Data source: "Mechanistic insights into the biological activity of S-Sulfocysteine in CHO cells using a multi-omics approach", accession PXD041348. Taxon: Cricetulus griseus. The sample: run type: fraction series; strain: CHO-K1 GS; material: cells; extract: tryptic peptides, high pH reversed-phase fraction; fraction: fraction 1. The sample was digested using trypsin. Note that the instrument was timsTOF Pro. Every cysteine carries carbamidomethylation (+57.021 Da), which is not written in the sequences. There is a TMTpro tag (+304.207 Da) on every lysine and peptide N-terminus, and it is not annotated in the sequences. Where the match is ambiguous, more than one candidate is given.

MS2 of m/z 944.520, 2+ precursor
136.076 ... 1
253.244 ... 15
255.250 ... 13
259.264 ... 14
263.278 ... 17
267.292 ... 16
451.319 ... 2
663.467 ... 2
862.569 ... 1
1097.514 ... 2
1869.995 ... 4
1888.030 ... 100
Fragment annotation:
ion	m/z
imm(Y)	136.076
y1	451.319
y3	663.467
y5	862.569
b7	1097.514
p	1888.030
Peptide call: EDGQEYAQVIK
Certainty: probable, 90%
Theoretical neutral mass: 1887.0235 Da; Matched intensity: 58%; Backbone bonds with an ion: 4 of 10; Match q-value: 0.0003; Observed mass: 1887.025 Da; Order not fixed by the main ion series: E1-Y6, V9-I10